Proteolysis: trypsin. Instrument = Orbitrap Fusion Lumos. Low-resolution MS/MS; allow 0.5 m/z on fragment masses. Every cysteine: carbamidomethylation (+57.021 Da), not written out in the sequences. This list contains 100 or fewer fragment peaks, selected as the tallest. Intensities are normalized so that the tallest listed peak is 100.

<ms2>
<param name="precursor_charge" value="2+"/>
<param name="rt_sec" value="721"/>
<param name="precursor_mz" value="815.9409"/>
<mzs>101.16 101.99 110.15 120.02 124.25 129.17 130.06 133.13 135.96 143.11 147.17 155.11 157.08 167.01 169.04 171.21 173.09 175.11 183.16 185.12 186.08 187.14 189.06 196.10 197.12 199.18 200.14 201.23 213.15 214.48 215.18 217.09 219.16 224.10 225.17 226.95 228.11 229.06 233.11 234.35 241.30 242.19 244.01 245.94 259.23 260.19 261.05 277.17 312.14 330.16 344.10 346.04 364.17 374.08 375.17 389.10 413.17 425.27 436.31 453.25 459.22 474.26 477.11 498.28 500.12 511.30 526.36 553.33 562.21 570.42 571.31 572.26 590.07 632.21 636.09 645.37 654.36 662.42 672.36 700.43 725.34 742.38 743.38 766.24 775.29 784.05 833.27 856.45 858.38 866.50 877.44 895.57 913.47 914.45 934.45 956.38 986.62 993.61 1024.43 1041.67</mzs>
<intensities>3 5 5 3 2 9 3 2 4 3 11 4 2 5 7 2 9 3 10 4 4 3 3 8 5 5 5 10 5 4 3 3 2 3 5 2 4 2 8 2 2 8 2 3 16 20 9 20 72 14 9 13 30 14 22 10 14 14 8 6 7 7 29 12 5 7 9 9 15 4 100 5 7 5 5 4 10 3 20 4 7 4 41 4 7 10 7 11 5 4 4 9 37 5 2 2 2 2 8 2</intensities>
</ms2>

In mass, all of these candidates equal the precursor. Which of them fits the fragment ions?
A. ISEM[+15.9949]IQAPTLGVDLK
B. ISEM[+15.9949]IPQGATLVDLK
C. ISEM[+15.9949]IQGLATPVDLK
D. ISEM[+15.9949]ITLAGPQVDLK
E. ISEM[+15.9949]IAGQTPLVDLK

Answer: C (ISEM[+15.9949]IQGLATPVDLK).

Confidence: high, 99%
Annotation:
571.31  y5
312.14  b3-H2O
743.38  y7
913.47  y9
477.11  b4
375.17  y3
672.36  y6
260.19  y2
562.21  a5
330.16  b3
856.45  y8
147.17  y1
183.16  b2-H2O
201.23  b2
654.36  y6-H2O
895.57  y9-H2O
173.09  a2
553.33  y5-H2O
242.19  y2-H2O
775.29  b7
474.26  y4
459.22  b4-H2O
725.34  y7-H2O
914.45  y9 M+1